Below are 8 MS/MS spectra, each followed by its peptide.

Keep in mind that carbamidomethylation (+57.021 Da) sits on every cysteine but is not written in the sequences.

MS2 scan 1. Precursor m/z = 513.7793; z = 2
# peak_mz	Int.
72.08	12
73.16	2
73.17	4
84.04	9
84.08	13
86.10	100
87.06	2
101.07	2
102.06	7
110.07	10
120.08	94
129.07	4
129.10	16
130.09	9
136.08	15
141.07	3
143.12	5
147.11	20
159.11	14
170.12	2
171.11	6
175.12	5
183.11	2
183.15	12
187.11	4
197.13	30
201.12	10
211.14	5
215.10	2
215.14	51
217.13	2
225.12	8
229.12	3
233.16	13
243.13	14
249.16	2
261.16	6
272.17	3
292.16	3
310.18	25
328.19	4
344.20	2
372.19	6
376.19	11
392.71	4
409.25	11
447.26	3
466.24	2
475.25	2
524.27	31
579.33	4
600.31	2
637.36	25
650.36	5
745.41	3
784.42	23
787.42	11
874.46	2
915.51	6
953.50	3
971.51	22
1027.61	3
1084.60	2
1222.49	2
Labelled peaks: 72.08 immonium V, 84.04 immonium E-H2O, 84.08 immonium K-NH3, 86.10 immonium L/I, 102.06 a1, 120.08 immonium F, 129.10 y1-H2O, 130.09 y1-NH3, 136.08 immonium Y, 147.11 y1, 187.11 internal-DV-CO, 201.12 internal-LD-CO, 215.10 internal-DV, 215.14 a2, 225.12 b2-H2O, 229.12 internal-LD, 233.16 internal-LF-CO, 243.13 b2, 261.16 internal-LF, 292.16 y2-H2O, 310.18 y2, 328.19 internal-LDV, 372.19 b3-H2O, 376.19 internal-FLD, 392.71 y6^2+, 409.25 y3, 475.25 internal-FLDV, 524.27 y4, 600.31 b5-H2O, 637.36 y5, 784.42 y6
Suggested sequence: ELFLDVYK
Match confidence: 0.99
Other contenders: -

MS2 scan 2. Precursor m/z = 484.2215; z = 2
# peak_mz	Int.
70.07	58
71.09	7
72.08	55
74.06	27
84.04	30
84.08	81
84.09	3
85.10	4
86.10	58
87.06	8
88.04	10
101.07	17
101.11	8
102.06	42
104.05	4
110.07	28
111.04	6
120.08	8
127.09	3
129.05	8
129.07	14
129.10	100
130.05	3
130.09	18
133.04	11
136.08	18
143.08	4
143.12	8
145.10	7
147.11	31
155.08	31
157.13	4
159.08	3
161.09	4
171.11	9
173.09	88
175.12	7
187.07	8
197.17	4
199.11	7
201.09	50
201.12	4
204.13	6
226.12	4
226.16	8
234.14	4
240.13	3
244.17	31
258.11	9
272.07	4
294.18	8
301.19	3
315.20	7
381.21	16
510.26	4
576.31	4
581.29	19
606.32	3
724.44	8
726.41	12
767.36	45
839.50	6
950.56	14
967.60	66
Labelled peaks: 84.04 immonium E-H2O, 84.08 immonium K-NH3, 101.11 immonium K, 102.06 immonium E, 120.08 immonium F, 129.10 y1-H2O, 130.09 y1-NH3, 147.11 y1, 173.09 a2, 201.09 b2, 258.11 b3, 294.18 y2, 381.21 y3, 510.26 y4, 581.29 y5, 767.36 y7
Suggested sequence: AEGEAESFK
Match confidence: 0.99
Other contenders: -

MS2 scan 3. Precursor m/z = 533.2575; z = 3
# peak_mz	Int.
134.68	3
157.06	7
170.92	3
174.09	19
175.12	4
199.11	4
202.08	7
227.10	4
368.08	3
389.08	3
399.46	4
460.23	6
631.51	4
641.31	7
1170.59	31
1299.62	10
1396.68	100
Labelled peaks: 174.09 a2, 175.12 y1, 199.11 internal-PE-CO, 202.08 b2, 227.10 internal-PE, 641.31 y11-H2O^2+, 1170.59 y10, 1299.62 y11, 1396.68 y12
Suggested sequence: NSPEGTEQTHDVKR
Match confidence: 0.90
Other contenders: -

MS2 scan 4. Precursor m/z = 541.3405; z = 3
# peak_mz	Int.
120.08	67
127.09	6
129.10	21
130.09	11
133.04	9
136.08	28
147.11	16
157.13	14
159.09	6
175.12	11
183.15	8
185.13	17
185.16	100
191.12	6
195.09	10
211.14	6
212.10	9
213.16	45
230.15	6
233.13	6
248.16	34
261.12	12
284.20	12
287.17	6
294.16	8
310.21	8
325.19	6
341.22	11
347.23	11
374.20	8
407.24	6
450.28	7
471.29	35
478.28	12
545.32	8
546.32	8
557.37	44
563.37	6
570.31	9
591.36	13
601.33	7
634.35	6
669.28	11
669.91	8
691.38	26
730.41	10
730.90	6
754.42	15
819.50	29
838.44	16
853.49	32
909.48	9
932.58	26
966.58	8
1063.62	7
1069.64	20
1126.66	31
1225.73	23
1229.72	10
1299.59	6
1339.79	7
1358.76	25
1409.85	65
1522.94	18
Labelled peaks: 129.10 y1-H2O, 130.09 y1-NH3, 136.08 immonium Y, 147.11 y1, 157.13 internal-LA-CO, 183.15 internal-PL-CO, 185.13 internal-LA, 185.16 a2, 195.09 internal-GH, 211.14 internal-PL, 213.16 b2, 230.15 y2-H2O, 248.16 y2, 284.20 b3, 294.16 internal-VGH, 310.21 internal-VPL, 341.22 internal-ALVG, 347.23 y3, 407.24 internal-LVGH, 557.37 y5, 669.91 y12^2+, 819.50 y7, 932.58 y8, 966.58 b9, 1069.64 y9, 1126.66 y10, 1225.73 y11, 1409.85 y13, 1522.94 y14
Suggested sequence: VLALVGHLYVPLVTK
Match confidence: 0.99
Other contenders: -

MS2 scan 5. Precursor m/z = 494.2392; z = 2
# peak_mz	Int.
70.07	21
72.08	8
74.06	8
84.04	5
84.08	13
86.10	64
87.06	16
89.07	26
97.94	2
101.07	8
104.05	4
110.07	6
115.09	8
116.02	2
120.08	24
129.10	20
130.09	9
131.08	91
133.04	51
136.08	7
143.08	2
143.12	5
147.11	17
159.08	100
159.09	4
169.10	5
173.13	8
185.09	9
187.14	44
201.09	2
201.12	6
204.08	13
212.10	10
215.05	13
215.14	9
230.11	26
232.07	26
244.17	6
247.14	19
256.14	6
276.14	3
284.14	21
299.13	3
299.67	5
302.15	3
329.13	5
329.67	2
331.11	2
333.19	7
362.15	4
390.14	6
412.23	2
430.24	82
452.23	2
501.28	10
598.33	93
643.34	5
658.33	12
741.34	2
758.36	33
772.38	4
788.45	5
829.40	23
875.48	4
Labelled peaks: 70.07 immonium P, 84.08 immonium K-NH3, 115.09 internal-AA-CO, 129.10 y1-H2O, 130.09 y1-NH3, 131.08 a2, 133.04 immonium C(cam), 143.08 internal-AA, 147.11 y1, 159.08 b2, 159.09 immonium W, 169.10 internal-PA, 204.08 internal-AC-CO, 212.10 b3-H2O, 230.11 b3, 232.07 internal-AC, 256.14 internal-PW-CO, 284.14 internal-PW, 299.67 y5^2+, 329.13 internal-ACP, 333.19 y2, 362.15 a4, 390.14 b4, 412.23 y3-H2O, 430.24 y3, 452.23 internal-PAPW, 501.28 y4, 598.33 y5, 741.34 y6-NH3, 758.36 y6, 829.40 y7
Suggested sequence: SAACPAPWK
Match confidence: 0.99
Other contenders: -

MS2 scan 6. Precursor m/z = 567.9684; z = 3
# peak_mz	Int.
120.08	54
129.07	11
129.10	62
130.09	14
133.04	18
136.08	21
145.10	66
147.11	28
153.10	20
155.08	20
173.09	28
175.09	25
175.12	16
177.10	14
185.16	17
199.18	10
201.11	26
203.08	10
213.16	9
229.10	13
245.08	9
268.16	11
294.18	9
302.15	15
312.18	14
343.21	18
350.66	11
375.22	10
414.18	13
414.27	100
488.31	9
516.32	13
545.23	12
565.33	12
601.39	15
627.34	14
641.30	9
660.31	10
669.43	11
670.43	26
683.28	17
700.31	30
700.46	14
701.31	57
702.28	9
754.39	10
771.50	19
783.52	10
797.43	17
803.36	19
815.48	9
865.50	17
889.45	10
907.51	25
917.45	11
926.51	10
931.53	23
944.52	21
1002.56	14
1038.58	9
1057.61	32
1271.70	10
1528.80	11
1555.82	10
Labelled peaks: 120.08 immonium F, 129.10 y1-H2O, 130.09 y1-NH3, 145.10 a2, 147.11 y1, 155.08 b2-H2O, 173.09 b2, 294.18 y2, 565.33 y5, 815.48 y7, 926.51 y8-H2O, 944.52 y8, 1057.61 y9, 1271.70 y11, 1528.80 y14
Suggested sequence: TAGAEDVIELHGTLFK selected as M+1
Match confidence: 0.90
Other contenders: -

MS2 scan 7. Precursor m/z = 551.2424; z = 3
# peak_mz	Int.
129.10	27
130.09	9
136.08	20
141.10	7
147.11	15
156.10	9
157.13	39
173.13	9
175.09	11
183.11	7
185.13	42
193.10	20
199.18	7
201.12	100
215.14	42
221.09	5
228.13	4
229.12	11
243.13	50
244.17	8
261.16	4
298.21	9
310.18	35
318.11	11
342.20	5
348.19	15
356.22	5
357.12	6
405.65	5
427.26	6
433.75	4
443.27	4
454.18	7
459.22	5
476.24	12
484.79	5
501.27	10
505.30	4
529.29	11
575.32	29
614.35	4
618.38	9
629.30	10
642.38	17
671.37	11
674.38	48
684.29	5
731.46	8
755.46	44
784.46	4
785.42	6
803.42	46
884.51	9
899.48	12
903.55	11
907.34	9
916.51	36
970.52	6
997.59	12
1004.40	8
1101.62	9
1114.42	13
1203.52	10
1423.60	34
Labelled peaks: 129.10 y1-H2O, 130.09 y1-NH3, 136.08 immonium Y, 147.11 y1, 201.12 a2, 229.12 b2, 310.18 y2, 629.30 y5, 1203.52 y10, 1423.60 y12
Suggested sequence: DIGYDDSEKGFDYK
Match confidence: 0.90
Other contenders: -

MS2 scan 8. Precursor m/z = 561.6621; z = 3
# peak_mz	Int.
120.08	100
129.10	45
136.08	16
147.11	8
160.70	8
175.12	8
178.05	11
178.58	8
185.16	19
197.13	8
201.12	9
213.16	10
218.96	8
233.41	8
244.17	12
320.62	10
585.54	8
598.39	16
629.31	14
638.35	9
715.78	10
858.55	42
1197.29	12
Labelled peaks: 120.08 immonium F, 129.10 y1-H2O, 147.11 y1, 185.16 a2, 197.13 internal-PV, 213.16 b2, 244.17 y2, 598.39 y5, 629.31 b6, 858.55 y7
Suggested sequence: VLESAEPVFLLQLPK
Match confidence: 0.90
Other contenders: -

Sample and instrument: The sample analysed here came from Nematostella vectensis. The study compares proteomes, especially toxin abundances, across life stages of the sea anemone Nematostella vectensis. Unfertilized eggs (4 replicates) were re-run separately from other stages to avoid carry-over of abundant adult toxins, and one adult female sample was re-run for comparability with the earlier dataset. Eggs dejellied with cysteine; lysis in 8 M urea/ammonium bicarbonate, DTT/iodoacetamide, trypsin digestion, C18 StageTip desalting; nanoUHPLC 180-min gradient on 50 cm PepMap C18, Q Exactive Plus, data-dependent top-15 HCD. Digested with trypsin. Fragment m/z values are singly charged equivalents where a charge could be assigned, and as recorded otherwise.